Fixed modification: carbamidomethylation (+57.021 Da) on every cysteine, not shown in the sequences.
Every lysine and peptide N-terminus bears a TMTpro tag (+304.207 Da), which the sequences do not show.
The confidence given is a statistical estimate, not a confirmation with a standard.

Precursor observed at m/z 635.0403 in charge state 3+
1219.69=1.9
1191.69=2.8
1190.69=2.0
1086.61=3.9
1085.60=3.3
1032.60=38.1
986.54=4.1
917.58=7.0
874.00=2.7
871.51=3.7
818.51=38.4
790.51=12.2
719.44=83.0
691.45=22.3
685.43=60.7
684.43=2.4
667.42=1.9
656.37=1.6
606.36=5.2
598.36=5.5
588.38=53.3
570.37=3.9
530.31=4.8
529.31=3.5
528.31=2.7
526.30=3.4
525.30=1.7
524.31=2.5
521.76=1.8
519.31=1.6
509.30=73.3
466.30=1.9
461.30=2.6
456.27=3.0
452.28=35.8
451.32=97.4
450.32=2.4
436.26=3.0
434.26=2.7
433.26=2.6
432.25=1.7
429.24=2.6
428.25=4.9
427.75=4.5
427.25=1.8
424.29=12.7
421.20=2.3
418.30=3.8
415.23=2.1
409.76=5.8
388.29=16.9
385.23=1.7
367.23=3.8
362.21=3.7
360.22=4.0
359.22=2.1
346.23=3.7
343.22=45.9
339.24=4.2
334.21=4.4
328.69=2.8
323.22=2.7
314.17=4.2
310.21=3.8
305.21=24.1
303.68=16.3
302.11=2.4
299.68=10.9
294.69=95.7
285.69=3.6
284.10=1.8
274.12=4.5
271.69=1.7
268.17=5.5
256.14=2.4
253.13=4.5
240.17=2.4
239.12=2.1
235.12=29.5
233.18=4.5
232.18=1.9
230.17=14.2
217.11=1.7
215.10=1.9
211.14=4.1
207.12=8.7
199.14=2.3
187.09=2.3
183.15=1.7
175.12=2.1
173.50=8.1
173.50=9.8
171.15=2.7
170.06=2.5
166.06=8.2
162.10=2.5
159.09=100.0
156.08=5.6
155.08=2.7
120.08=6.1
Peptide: FGPLVVDWPHK [firm, 99%]
Modifications: only the fixed ones | Chemical formula: C80[13C]14H141N17[15N]4O20 | Share of listed intensity explained: 81% | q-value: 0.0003 | Residues whose order the peaks leave open: none
Fragment assignments: F immonium at 120.08; GP internal at 155.08; W immonium at 159.09; VV-CO internal at 171.15; PL-CO internal at 183.15; VV internal at 199.14; PH-CO internal at 207.12; PL internal at 211.14; VD internal at 215.10; PH internal at 235.12; GPL internal at 268.17; DW-CO internal at 274.12; y2^2+ at 294.69; DW internal at 302.11; whole tag at 305.21; PLV internal at 310.21; VVD internal at 314.17; y3^2+ at 343.22; GPLV internal at 367.23; WPH internal at 421.20; a1 at 424.29; LVVD internal at 427.25; y4-NH3^2+ at 427.75; y4-NH3^2+ M+1 at 428.25; y8^3+ at 433.26; y4^2+ at 436.26; y1 at 451.32; b1 at 452.28; b2 at 509.30; PLVVD internal at 524.31; y2-H2O at 570.37; y2 at 588.38; b3 at 606.36; y3-H2O at 667.42; y3 at 685.43; a4 at 691.45; b4 at 719.44; a5 at 790.51; b5 at 818.51; y4 at 871.51; b6 at 917.58; y5 at 986.54; b7 at 1032.60; y6 at 1085.60; y6 M+1 at 1086.61

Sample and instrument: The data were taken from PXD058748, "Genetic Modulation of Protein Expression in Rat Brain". Origin (species): Rattus norvegicus. The sample: material: whole brain. The sample was digested using trypsin. Mass spectrometer Orbitrap Fusion, fragmentation HCD.